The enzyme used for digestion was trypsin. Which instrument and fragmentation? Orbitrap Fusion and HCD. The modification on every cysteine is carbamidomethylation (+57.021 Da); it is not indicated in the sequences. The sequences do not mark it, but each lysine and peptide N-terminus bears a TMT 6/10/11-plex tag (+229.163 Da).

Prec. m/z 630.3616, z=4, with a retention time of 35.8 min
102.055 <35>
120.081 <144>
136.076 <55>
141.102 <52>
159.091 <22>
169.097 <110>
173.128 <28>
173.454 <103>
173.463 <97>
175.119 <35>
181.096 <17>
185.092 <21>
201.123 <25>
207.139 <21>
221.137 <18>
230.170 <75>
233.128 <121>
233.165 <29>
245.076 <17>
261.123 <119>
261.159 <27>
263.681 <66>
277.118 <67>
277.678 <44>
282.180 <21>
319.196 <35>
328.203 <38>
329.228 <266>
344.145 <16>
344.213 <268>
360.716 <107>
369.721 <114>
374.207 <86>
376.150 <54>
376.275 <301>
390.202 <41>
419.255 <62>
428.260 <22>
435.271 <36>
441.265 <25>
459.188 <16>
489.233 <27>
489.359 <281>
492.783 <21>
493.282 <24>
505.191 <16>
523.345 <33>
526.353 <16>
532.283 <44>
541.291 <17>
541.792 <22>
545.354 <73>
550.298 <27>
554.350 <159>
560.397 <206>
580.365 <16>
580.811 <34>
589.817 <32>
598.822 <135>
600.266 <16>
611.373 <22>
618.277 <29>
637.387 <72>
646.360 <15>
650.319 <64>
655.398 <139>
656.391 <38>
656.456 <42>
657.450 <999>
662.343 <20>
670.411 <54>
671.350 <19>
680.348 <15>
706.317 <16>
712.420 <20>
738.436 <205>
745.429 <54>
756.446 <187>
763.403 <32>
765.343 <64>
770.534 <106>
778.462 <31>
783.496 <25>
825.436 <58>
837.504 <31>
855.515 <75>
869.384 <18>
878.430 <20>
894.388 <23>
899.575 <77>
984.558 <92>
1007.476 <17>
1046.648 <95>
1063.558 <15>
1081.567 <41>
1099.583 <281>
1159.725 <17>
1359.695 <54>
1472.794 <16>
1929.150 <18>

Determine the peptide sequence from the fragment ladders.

For precursor m/z 630.3616 and charge 4+: neutral mass 2517.417 Da.

y ladder as read from the C-terminus, with water plus a proton (19.018) as the base:
y1 376.275: +357.257 = K(+229.16)
y2 489.359: +113.084 = L/I
y3 560.397: +71.038 = A
y4 657.450: +97.053 = P
y5 770.534: +113.084 = L/I
y6 899.575: +129.041 = E
y7 1046.648: +147.073 = F
y8 1159.725: +113.077 = L/I
Remainder from the last y ion to MH+: 1358.70 = a stretch of undetermined residues

b-ion ladder, read starting at the N-terminus, from a single proton (1.007):
b1 344.213: +343.206 = N with the terminal +229.16
b2 441.265: +97.052 = P
b3 554.350: +113.085 = L/I
b4 655.398: +101.048 = T
b5 756.446: +101.048 = T
b6 855.515: +99.069 = V
b7 984.558: +129.043 = E
b8 1099.583: +115.025 = D
b10 1359.695: +260.112 = a gap that fits L/I + M(+15.99), or P + Y (order open)
b11 1472.794: +113.099 = L/I

Combined: NPLTTVED[260.112 Da]LFELPALK. These steps give only the mass of each gap. I and L are not distinguished.

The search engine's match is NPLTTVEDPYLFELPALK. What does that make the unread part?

- PY: calculated 260.116, observed 260.112
Total: 2517.414 Da calculated, 2517.417 Da from the precursor.

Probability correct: 99%
What each peak is: 102.055: E immonium, 120.081: F immonium, 136.076: Y immonium, 141.102: internal-PA-28, 169.097: internal-PA, 173.128: internal-TV-28, 201.123: internal-TV, 230.170: intact tag, 233.128: internal-PY-28, 233.165: internal-LF-28, 245.076: internal-ED, 261.123: internal-PY, 261.159: internal-LF, 277.118: internal-FE, 282.180: internal-LPA, 329.228: y4^2, 344.145: internal-VED, 344.213: b1, 374.207: internal-PYL, 376.150: internal-DPY, 376.275: y1, 390.202: internal-LFE, 441.265: b2, 489.233: internal-DPYL, 489.359: y2, 505.191: internal-EDPY, 526.353: a3, 554.350: b3, 560.397: y3, 580.365: y8^2, 637.387: b4-18, 650.319: internal-PYLFE, 655.398: b4, 657.450: y4, 738.436: b5-18, 756.446: b5, 763.403: internal-PYLFEL, 770.534: y5, 837.504: b6-18, 855.515: b6, 899.575: y6, 984.558: b7, 1046.648: y7, 1081.567: b8-18, 1099.583: b8, 1159.725: y8, 1359.695: b10, 1472.794: b11